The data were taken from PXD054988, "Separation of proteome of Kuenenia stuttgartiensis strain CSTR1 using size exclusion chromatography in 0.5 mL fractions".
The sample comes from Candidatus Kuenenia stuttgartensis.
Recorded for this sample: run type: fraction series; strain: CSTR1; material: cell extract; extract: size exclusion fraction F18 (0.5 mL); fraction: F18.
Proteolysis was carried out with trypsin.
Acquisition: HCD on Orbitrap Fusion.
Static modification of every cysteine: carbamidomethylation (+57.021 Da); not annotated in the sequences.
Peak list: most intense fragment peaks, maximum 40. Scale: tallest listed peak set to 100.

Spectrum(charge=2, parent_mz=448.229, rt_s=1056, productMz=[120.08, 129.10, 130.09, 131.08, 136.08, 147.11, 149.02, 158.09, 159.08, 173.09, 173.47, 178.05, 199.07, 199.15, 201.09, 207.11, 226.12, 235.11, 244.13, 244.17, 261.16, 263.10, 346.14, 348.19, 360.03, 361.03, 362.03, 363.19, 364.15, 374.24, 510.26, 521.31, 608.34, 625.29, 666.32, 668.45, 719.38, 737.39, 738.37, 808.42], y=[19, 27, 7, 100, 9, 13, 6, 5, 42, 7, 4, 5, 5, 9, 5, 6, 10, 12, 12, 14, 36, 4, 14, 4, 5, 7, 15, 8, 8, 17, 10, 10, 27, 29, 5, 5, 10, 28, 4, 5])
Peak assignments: y1 147.11, y2 261.16, y3 374.24, y4 521.31, y5 608.34, y6 737.39, y7 808.42, b2 159.08, y1-H2O 129.10, y1-NH3 130.09, y2-NH3 244.13, y6-H2O 719.38, a2 131.08, int(AE-CO) 173.09, int(AE) 201.09, int(SF-CO) 207.11, int(SF) 235.11, int(ESF-H2O) 346.14, int(SFL) 348.19, int(ESF) 364.15, immonium F 120.08
ID: SAESFLNK [confident]
Modifications: none
Monoisotopic mass: 894.4447 Da
Source protein: Similar to Tpr region of human peroxisomal targeting signal-1 receptor Pex5 (KsCSTR_11710, Q1PYD6)
Location: 262-269
Species: Kuenenia stuttgartiensis